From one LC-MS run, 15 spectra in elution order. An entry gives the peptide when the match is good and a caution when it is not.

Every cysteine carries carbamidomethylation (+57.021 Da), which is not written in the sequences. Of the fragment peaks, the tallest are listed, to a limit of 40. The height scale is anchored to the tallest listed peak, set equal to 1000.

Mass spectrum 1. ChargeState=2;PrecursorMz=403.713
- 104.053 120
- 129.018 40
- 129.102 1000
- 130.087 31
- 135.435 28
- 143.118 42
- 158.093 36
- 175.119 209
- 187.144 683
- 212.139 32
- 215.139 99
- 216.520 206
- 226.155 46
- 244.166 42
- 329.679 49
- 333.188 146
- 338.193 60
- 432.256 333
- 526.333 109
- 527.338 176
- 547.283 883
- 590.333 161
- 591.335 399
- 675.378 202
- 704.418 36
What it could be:
- MKDVGTR [0.95]
Modifications: none; Molecular formula: C32H59N11O11S; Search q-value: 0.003; Precursor neutral mass: 805.411 Da
What each peak is:
- 104.053 120 Imm-M
- 129.018 40 ?
- 129.102 1000 ?
- 130.087 31 ?
- 135.435 28 ?
- 143.118 42 ?
- 158.093 36 y1-NH3
- 175.119 209 y1
- 187.144 683 ?
- 212.139 32 ?
- 215.139 99 ?
- 216.520 206 ?
- 226.155 46 ?
- 244.166 42 ?
- 329.679 49 y6-NH3++
- 333.188 146 y3
- 338.193 60 y6++
- 432.256 333 y4
- 526.333 109 ?
- 527.338 176 ?
- 547.283 883 y5
- 590.333 161 ?
- 591.335 399 ?
- 675.378 202 y6
- 704.418 36 ?

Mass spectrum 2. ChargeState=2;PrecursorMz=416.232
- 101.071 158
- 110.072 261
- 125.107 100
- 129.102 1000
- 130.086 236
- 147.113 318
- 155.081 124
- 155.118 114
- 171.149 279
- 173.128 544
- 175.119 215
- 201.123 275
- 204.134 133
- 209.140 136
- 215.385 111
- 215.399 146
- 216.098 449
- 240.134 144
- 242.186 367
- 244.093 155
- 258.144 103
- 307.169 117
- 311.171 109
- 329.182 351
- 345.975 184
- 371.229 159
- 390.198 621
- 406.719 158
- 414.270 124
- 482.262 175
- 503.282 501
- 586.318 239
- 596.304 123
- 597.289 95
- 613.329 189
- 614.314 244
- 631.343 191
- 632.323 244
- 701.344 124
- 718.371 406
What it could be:
- LSQLKEN [0.70]
- something unlisted [0.30]
Precursor neutral mass: 830.449 Da
What each peak is:
- 101.071 158 Imm-Q
- 110.072 261 ?
- 125.107 100 ?
- 129.102 1000 ?
- 130.086 236 ?
- 147.113 318 ?
- 155.081 124 ?
- 155.118 114 ?
- 171.149 279 ?
- 173.128 544 a2
- 175.119 215 ?
- 201.123 275 b2
- 204.134 133 ?
- 209.140 136 ?
- 215.385 111 ?
- 215.399 146 ?
- 216.098 449 ?
- 240.134 144 ?
- 242.186 367 ?
- 244.093 155 y2-H2O
- 258.144 103 ?
- 307.169 117 y5-H2O++
- 311.171 109 b3-H2O
- 329.182 351 b3
- 345.975 184 ?
- 371.229 159 internal LKE
- 390.198 621 y3
- 406.719 158 ?
- 414.270 124 ?
- 482.262 175 ?
- 503.282 501 y4
- 586.318 239 ?
- 596.304 123 ?
- 597.289 95 ?
- 613.329 189 y5-H2O
- 614.314 244 y5-NH3
- 631.343 191 y5
- 632.323 244 ?
- 701.344 124 y6-NH3
- 718.371 406 y6

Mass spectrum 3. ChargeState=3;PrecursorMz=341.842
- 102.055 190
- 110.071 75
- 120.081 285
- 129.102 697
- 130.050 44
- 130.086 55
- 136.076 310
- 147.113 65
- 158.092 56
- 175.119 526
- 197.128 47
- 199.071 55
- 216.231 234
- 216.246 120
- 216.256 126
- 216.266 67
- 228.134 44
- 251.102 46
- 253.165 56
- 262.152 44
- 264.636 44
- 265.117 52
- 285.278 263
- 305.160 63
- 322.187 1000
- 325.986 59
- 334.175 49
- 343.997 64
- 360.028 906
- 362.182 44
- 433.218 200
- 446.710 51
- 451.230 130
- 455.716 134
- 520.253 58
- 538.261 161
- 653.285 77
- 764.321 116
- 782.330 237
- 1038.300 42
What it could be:
- LKEDSEFR [0.99]
Modifications: none; Molecular formula: C44H70N12O16; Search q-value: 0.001; Precursor neutral mass: 1022.504 Da
What each peak is:
- 102.055 190 Imm-E
- 110.071 75 ?
- 120.081 285 Imm-F
- 129.102 697 ?
- 130.050 44 ?
- 130.086 55 ?
- 136.076 310 ?
- 147.113 65 ?
- 158.092 56 y1-NH3
- 175.119 526 y1
- 197.128 47 ?
- 199.071 55 ?
- 216.231 234 ?
- 216.246 120 ?
- 216.256 126 ?
- 216.266 67 ?
- 228.134 44 ?
- 251.102 46 ?
- 253.165 56 ?
- 262.152 44 ?
- 264.636 44 ?
- 265.117 52 ?
- 285.278 263 ?
- 305.160 63 y2-NH3
- 322.187 1000 y2
- 325.986 59 ?
- 334.175 49 ?
- 343.997 64 ?
- 360.028 906 ?
- 362.182 44 ?
- 433.218 200 y3-H2O
- 446.710 51 y7-H2O++
- 451.230 130 y3
- 455.716 134 y7++
- 520.253 58 y4-H2O
- 538.261 161 y4
- 653.285 77 y5
- 764.321 116 y6-H2O
- 782.330 237 y6
- 1038.300 42 ?

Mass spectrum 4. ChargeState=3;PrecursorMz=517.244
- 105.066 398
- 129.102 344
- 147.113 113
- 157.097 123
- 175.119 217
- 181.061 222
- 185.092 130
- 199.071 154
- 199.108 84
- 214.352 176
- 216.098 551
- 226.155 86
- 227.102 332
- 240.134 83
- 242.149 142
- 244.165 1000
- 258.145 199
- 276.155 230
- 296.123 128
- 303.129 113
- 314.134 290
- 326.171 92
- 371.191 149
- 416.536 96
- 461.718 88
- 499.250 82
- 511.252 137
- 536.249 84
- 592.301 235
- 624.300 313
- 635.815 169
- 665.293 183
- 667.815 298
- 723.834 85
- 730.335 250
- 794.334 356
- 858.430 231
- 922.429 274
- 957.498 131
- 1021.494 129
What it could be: none found
Precursor neutral mass: 1548.710 Da

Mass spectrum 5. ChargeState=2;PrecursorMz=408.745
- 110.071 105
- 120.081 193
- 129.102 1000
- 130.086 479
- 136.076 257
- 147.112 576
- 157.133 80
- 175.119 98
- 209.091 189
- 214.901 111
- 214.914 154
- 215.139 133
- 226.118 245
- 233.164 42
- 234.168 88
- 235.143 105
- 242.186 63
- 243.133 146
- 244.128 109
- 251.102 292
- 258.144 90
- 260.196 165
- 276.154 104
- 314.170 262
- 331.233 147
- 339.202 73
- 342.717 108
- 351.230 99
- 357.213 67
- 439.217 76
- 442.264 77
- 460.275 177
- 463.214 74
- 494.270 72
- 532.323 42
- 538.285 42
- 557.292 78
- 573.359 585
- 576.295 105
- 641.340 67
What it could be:
- DIKEAIK [0.50]
- IKDEALK [0.35]
- something unlisted [0.15]
Precursor neutral mass: 815.475 Da
What each peak is for the first candidate:
- 110.071 105 ?
- 120.081 193 ?
- 129.102 1000 y1-H2O
- 130.086 479 y1-NH3
- 136.076 257 ?
- 147.112 576 y1
- 157.133 80 ?
- 175.119 98 ?
- 209.091 189 ?
- 214.901 111 ?
- 214.914 154 ?
- 215.139 133 ?
- 226.118 245 ?
- 233.164 42 ?
- 234.168 88 ?
- 235.143 105 ?
- 242.186 63 y2-H2O
- 243.133 146 ?
- 244.128 109 ?
- 251.102 292 ?
- 258.144 90 ?
- 260.196 165 y2
- 276.154 104 ?
- 314.170 262 internal EAI
- 331.233 147 y3
- 339.202 73 b3-H2O
- 342.717 108 y6-NH3++
- 351.230 99 y6++
- 357.213 67 b3
- 439.217 76 ?
- 442.264 77 y4-H2O
- 460.275 177 y4
- 463.214 74 ?
- 494.270 72 ?
- 532.323 42 ?
- 538.285 42 ?
- 557.292 78 b5
- 573.359 585 ?
- 576.295 105 ?
- 641.340 67 ?

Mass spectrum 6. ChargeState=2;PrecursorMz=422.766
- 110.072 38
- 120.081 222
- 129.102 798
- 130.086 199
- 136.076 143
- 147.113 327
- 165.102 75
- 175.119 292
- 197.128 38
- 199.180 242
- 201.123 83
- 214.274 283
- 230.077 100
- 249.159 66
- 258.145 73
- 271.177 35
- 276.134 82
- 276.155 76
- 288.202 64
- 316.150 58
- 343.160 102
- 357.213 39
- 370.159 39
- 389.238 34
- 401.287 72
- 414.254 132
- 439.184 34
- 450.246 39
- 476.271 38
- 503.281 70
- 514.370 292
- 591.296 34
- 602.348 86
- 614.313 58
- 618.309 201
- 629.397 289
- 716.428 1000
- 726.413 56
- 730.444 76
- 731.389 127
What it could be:
- KSDLLIR [0.98]
Modifications: none; Molecular formula: C37H69N11O11; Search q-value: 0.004; Precursor neutral mass: 843.517 Da
What each peak is:
- 110.072 38 ?
- 120.081 222 ?
- 129.102 798 ?
- 130.086 199 ?
- 136.076 143 ?
- 147.113 327 ?
- 165.102 75 ?
- 175.119 292 y1
- 197.128 38 ?
- 199.180 242 ?
- 201.123 83 ?
- 214.274 283 ?
- 230.077 100 ?
- 249.159 66 ?
- 258.145 73 ?
- 271.177 35 y2-NH3
- 276.134 82 ?
- 276.155 76 ?
- 288.202 64 y2
- 316.150 58 internal SDL
- 343.160 102 ?
- 357.213 39 ?
- 370.159 39 ?
- 389.238 34 ?
- 401.287 72 y3
- 414.254 132 precursor-NH3++
- 439.184 34 ?
- 450.246 39 ?
- 476.271 38 ?
- 503.281 70 ?
- 514.370 292 y4
- 591.296 34 ?
- 602.348 86 ?
- 614.313 58 ?
- 618.309 201 ?
- 629.397 289 y5
- 716.428 1000 y6
- 726.413 56 ?
- 730.444 76 ?
- 731.389 127 ?

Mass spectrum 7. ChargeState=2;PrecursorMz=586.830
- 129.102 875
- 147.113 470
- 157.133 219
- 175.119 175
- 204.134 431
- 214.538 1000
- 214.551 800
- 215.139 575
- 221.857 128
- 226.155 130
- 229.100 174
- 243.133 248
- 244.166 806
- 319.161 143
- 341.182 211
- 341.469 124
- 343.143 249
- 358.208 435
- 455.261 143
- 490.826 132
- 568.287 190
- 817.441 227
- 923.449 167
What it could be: no reliable match
Precursor neutral mass: 1171.645 Da

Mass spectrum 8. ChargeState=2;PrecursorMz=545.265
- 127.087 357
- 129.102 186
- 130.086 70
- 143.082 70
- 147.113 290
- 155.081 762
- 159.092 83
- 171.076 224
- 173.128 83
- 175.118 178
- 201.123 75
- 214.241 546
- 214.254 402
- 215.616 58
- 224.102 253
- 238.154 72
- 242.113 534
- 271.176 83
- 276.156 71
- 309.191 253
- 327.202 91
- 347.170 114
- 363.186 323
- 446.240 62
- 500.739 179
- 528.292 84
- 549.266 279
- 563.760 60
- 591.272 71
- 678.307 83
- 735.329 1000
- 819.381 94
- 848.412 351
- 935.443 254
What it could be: not identified
Precursor neutral mass: 1088.515 Da

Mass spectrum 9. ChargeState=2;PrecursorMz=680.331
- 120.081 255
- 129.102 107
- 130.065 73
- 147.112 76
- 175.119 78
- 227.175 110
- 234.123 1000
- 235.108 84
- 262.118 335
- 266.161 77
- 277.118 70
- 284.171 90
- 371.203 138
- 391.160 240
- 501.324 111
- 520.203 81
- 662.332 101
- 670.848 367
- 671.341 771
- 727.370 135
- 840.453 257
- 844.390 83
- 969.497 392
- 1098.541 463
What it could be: unknown
Precursor neutral mass: 1358.647 Da

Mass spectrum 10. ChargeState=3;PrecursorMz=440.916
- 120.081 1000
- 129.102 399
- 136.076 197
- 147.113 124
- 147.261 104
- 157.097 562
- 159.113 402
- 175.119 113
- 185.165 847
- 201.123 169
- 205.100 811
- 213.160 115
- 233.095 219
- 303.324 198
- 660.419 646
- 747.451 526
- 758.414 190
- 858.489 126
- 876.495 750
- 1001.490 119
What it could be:
- LVTMESPFLKR [0.95]
Modifications: none; Molecular formula: C60H101N15O16S; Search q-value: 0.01; Precursor neutral mass: 1319.726 Da
What each peak is:
- 120.081 1000 Imm-F
- 129.102 399 ?
- 136.076 197 ?
- 147.113 124 ?
- 147.261 104 ?
- 157.097 562 ?
- 159.113 402 ?
- 175.119 113 y1
- 185.165 847 a2
- 201.123 169 internal VT
- 205.100 811 internal TM-CO
- 213.160 115 b2
- 233.095 219 internal TM
- 303.324 198 ?
- 660.419 646 y5
- 747.451 526 y6
- 758.414 190 ?
- 858.489 126 y7-H2O
- 876.495 750 y7
- 1001.490 119 ?

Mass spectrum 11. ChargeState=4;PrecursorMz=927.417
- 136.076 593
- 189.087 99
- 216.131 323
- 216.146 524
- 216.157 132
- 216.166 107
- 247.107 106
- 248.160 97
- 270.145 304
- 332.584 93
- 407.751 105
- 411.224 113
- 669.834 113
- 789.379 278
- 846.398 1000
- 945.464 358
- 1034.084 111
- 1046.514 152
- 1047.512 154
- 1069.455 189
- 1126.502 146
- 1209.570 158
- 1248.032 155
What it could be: unknown
Precursor neutral mass: 3705.639 Da

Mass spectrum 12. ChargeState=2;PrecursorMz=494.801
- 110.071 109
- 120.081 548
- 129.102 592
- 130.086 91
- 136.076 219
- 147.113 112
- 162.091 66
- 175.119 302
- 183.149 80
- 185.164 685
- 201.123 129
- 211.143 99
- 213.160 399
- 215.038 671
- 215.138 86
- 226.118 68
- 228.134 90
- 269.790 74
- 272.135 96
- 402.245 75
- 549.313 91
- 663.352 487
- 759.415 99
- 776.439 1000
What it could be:
- VILNFLNR [0.95]
Modifications: none; Molecular formula: C46H77N13O11; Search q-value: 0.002; Precursor neutral mass: 987.587 Da
What each peak is:
- 110.071 109 ?
- 120.081 548 Imm-F
- 129.102 592 ?
- 130.086 91 ?
- 136.076 219 ?
- 147.113 112 ?
- 162.091 66 ?
- 175.119 302 y1
- 183.149 80 ?
- 185.164 685 a2
- 201.123 129 ?
- 211.143 99 ?
- 213.160 399 b2
- 215.038 671 ?
- 215.138 86 ?
- 226.118 68 ?
- 228.134 90 internal LN
- 269.790 74 ?
- 272.135 96 y2-NH3
- 402.245 75 y3
- 549.313 91 y4
- 663.352 487 y5
- 759.415 99 y6-NH3
- 776.439 1000 y6

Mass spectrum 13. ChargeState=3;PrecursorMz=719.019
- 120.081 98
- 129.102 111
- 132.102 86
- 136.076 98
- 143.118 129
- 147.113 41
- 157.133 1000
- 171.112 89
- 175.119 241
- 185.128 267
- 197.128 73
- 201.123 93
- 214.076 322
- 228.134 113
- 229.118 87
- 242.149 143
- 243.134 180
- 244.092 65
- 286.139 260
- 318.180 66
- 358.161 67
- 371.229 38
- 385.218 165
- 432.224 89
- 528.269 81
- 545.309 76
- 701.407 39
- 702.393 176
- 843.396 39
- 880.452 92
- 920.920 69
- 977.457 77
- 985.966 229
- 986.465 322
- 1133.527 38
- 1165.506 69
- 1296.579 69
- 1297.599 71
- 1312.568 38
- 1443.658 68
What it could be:
- ALGLDLEFYKKEEDNEEI [0.90]
Modifications: none; Molecular formula: C96H147N21O35; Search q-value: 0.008; Precursor neutral mass: 2154.035 Da
What each peak is:
- 120.081 98 Imm-F
- 129.102 111 ?
- 132.102 86 y1
- 136.076 98 Imm-Y
- 143.118 129 internal LG-CO
- 147.113 41 ?
- 157.133 1000 a2
- 171.112 89 internal LG
- 175.119 241 ?
- 185.128 267 b2
- 197.128 73 ?
- 201.123 93 internal LD-CO
- 214.076 322 ?
- 228.134 113 ?
- 229.118 87 internal LD
- 242.149 143 b3
- 243.134 180 y2-H2O
- 244.092 65 internal NE
- 286.139 260 internal GLD
- 318.180 66 ?
- 358.161 67 internal DLE
- 371.229 38 ?
- 385.218 165 ?
- 432.224 89 ?
- 528.269 81 ?
- 545.309 76 ?
- 701.407 39 ?
- 702.393 176 ?
- 843.396 39 y13++
- 880.452 92 ?
- 920.920 69 ?
- 977.457 77 y16-NH3++
- 985.966 229 y16++
- 986.465 322 y16++ isotope
- 1133.527 38 y9
- 1165.506 69 ?
- 1296.579 69 y10
- 1297.599 71 ?
- 1312.568 38 ?
- 1443.658 68 y11

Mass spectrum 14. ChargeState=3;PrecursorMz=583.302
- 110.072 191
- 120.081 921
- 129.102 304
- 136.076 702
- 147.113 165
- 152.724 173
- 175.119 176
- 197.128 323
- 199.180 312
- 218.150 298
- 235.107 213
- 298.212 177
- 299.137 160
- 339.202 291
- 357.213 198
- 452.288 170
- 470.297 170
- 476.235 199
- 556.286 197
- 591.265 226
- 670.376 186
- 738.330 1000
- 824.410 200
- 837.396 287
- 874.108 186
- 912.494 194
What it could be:
- IIGHTFIEVFDEEAK [0.90]
Modifications: none; Molecular formula: C81H122N18O25; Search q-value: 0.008; Precursor neutral mass: 1746.884 Da
What each peak is:
- 110.072 191 Imm-H
- 120.081 921 Imm-F
- 129.102 304 y1-H2O
- 136.076 702 ?
- 147.113 165 y1
- 152.724 173 ?
- 175.119 176 ?
- 197.128 323 ?
- 199.180 312 a2
- 218.150 298 y2
- 235.107 213 ?
- 298.212 177 ?
- 299.137 160 ?
- 339.202 291 ?
- 357.213 198 ?
- 452.288 170 ?
- 470.297 170 ?
- 476.235 199 y4
- 556.286 197 ?
- 591.265 226 y5
- 670.376 186 ?
- 738.330 1000 y6
- 824.410 200 ?
- 837.396 287 y7
- 874.108 186 ?
- 912.494 194 ?

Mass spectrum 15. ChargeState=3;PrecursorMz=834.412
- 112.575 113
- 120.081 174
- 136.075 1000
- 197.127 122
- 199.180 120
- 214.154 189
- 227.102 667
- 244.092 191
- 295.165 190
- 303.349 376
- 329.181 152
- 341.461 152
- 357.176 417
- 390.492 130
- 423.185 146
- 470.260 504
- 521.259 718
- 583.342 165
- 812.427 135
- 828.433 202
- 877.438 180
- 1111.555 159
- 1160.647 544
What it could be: none found
Precursor neutral mass: 2500.214 Da

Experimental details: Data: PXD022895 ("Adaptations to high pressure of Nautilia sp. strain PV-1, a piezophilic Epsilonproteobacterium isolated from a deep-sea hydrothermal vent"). The biological source of the sample is Nautilia sp. PV-1. Enzyme: trypsin. Note that the instrument was Q Exactive HF.